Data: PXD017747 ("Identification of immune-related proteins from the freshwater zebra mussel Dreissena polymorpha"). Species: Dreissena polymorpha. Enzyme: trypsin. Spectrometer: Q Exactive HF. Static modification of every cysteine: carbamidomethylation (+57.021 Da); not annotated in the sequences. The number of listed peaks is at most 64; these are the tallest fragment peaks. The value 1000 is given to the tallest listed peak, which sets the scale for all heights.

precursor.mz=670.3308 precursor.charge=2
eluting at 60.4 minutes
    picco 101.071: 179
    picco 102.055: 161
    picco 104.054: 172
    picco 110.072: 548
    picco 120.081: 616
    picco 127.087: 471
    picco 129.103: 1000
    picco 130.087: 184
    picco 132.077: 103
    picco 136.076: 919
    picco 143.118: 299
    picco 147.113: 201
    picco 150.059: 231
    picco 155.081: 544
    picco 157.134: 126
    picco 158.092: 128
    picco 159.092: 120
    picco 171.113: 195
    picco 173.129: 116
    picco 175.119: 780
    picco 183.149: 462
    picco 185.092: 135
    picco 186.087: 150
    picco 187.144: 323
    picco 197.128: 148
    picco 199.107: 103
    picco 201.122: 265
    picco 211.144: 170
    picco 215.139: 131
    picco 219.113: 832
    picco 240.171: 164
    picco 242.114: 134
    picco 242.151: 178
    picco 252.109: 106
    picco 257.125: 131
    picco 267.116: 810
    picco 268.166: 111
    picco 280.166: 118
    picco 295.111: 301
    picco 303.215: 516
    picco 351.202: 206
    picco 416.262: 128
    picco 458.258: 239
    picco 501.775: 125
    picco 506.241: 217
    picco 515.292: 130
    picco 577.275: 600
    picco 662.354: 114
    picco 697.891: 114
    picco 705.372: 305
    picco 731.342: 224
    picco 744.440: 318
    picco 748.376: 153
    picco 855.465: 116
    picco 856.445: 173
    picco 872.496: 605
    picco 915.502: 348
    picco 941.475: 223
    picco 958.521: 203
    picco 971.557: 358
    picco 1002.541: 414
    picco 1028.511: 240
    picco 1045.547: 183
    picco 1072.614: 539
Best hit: [Carbamyl]-YMSPIKAAMER
How sure: toss-up, 45%
Could also be: YMSPIK[Carbamyl]AAMER (toss-up, 40%); none of these (long shot, 15%)
The site of the modification is ambiguous.
Identified fragments for the first candidate: Y immonium (136.076), y1 (175.119), y5 (577.275), y9 (1002.541), y8 (915.502), y6 (705.372), y8^2 (458.258), y4 (506.241), M immonium (104.054), E immonium (102.055), y1-NH3 (158.092), y9^2 (501.775)